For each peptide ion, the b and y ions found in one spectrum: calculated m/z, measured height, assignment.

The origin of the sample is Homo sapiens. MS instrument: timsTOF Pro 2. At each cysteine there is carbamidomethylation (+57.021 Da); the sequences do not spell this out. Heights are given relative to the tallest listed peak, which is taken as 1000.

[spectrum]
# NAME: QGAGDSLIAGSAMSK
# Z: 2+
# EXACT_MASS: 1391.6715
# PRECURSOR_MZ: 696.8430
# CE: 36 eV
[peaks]
> mz=234.145 int=916 [y2]
> mz=436.222 int=513 [y4]
> mz=516.205 int=876 [b6]
> mz=523.254 int=643 [y5]
> mz=580.276 int=416 [y6]
> mz=629.289 int=688 [b7]
> mz=651.313 int=1000 [y7]
> mz=764.397 int=591 [y8]
> mz=877.481 int=624 [y9]
> mz=964.513 int=559 [y10]
> mz=1028.501 int=357 [b12]
> mz=1136.562 int=448 [y12]
> mz=1207.599 int=578 [y13]
> mz=1264.620 int=383 [y14]

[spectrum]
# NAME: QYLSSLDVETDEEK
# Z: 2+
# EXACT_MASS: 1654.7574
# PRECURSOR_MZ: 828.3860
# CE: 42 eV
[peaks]
> mz=292.129 int=1000 [b2]
> mz=579.277 int=487 [b5]
> mz=750.315 int=417 [y6]
> mz=964.411 int=383 [y8]
> mz=1077.495 int=383 [y9]
> mz=1164.527 int=609 [y10]
> mz=1251.559 int=696 [y11]

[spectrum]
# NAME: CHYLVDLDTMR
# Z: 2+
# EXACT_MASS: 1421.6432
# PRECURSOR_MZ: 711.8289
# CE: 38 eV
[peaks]
> mz=298.097 int=487 [b2]
> mz=407.207 int=673 [y3]
> mz=461.160 int=1000 [b3]
> mz=574.244 int=413 [b4]
> mz=635.318 int=407 [y5]
> mz=750.345 int=667 [y6]
> mz=788.340 int=727 [b6]
> mz=962.498 int=953 [y8]
> mz=1125.561 int=253 [y9]

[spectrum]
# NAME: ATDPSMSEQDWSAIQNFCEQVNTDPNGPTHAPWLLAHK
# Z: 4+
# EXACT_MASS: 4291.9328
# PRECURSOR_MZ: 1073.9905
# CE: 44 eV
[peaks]
> mz=472.204 int=357 [b5]
> mz=603.244 int=699 [b6]
> mz=690.276 int=385 [b7]
> mz=721.389 int=1000 [y13²⁺]
> mz=769.915 int=748 [y14²⁺]
> mz=819.319 int=588 [b8]
> mz=934.974 int=769 [y17²⁺]
> mz=935.546 int=693 [y8]
> mz=947.378 int=651 [b9]
> mz=984.508 int=601 [y18²⁺]
> mz=1048.537 int=615 [y19²⁺]
> mz=1062.404 int=881 [b10]
> mz=1193.074 int=595 [y21²⁺]
> mz=1248.484 int=559 [b11]
> mz=1266.608 int=434 [y22²⁺]
> mz=1323.630 int=609 [y23²⁺]
> mz=1387.659 int=735 [y24²⁺]
> mz=1406.553 int=538 [b13]

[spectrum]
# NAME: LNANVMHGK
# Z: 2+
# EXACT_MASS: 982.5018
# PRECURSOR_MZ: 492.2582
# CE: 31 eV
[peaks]
> mz=299.171 int=573 [b3]
> mz=341.193 int=1000 [y3]
> mz=472.234 int=554 [y4]
> mz=571.302 int=523 [y5]
> mz=643.323 int=350 [b6]
> mz=685.345 int=123 [y6]
> mz=756.382 int=204 [y7]
> mz=870.425 int=204 [y8]

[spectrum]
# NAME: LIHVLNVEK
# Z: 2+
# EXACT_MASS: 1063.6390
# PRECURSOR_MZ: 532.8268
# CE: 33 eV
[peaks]
> mz=364.234 int=592 [b3]
> mz=375.224 int=1000 [y3]
> mz=463.303 int=647 [b4]
> mz=489.267 int=663 [y4]
> mz=576.387 int=576 [b5]
> mz=602.351 int=418 [y5]
> mz=690.430 int=451 [b6]
> mz=701.419 int=674 [y6]
> mz=789.498 int=293 [b7]
> mz=838.478 int=582 [y7]
> mz=951.562 int=310 [y8]

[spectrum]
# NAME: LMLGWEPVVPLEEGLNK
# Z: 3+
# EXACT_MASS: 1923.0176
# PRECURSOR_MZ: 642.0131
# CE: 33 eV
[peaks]
> mz=431.261 int=1000 [y4]
> mz=560.304 int=341 [y5]
> mz=601.317 int=317 [b5]
> mz=689.346 int=563 [y6]
> mz=730.359 int=407 [b6]
> mz=802.430 int=509 [y7]
> mz=827.412 int=359 [b7]
> mz=899.483 int=707 [y8]
> mz=926.480 int=545 [b8]
> mz=998.552 int=431 [y9]
> mz=1194.673 int=497 [y11]
> mz=1323.715 int=54 [y12]

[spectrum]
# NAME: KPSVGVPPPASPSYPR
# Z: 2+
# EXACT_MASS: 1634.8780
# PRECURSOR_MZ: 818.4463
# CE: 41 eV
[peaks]
> mz=412.255 int=390 [b4]
> mz=469.277 int=461 [b5]
> mz=568.345 int=1000 [b6]
> mz=619.320 int=569 [y5]
> mz=777.389 int=508 [y7]
> mz=874.442 int=313 [y8]
> mz=971.495 int=256 [y9]
> mz=1068.547 int=636 [y10]

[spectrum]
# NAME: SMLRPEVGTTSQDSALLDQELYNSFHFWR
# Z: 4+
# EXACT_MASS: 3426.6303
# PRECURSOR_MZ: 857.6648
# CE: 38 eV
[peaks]
> mz=488.265 int=307 [b4]
> mz=497.238 int=540 [y7²⁺]
> mz=508.267 int=816 [y3]
> mz=578.770 int=564 [y8²⁺]
> mz=580.292 int=1000 [b11²⁺]
> mz=714.360 int=368 [b6]
> mz=745.351 int=558 [b14²⁺]
> mz=763.862 int=847 [y11²⁺]
> mz=780.870 int=620 [b15²⁺]
> mz=792.394 int=356 [y5]
> mz=813.429 int=374 [b7]
> mz=821.376 int=669 [y12²⁺]
> mz=870.450 int=687 [b8]
> mz=877.918 int=577 [y13²⁺]
> mz=879.426 int=393 [y6]
> mz=971.498 int=656 [b9]
> mz=993.469 int=270 [y7]
> mz=1013.495 int=902 [y16²⁺]
> mz=1071.008 int=730 [y17²⁺]
> mz=1159.578 int=540 [b11]